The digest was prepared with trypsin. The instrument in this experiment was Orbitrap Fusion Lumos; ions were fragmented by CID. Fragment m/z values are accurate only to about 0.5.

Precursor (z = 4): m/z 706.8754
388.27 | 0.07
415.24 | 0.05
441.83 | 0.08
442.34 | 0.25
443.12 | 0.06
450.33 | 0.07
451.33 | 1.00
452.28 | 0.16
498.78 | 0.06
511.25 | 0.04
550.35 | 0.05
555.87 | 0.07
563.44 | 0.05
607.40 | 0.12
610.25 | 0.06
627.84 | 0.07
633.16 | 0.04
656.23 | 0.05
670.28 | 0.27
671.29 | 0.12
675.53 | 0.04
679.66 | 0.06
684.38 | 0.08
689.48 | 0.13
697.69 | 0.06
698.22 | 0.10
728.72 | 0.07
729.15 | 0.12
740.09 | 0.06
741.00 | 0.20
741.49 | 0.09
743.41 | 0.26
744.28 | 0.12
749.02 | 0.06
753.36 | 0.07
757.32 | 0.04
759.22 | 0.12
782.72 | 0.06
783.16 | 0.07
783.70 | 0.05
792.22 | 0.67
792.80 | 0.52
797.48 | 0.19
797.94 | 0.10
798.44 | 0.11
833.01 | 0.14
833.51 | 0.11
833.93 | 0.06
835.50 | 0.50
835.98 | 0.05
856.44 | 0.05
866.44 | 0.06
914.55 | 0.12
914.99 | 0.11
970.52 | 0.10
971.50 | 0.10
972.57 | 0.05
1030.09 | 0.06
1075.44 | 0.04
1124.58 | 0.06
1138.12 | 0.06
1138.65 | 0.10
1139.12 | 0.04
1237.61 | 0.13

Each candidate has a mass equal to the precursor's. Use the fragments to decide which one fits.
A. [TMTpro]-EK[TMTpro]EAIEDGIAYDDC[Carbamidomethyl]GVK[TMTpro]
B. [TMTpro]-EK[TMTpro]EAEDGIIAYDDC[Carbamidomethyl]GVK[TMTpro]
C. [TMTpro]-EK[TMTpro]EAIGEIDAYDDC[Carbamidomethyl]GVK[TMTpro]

Answer: B
The b and y ion matches total 14 for A, 16 for B and 13 for C.

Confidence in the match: 99%
Labelled peaks:
- 451.33: y_1
- 550.35: y_2
- 607.40: y_3
- 441.83: y_5²⁺
- 866.44: b_2
- 684.38: b_7²⁺
- 741.00: b_8²⁺
- 797.48: b_9²⁺
- 833.01: b_10²⁺
- 914.55: b_11²⁺
- 1138.12: b_15²⁺
- 452.28: y_1+i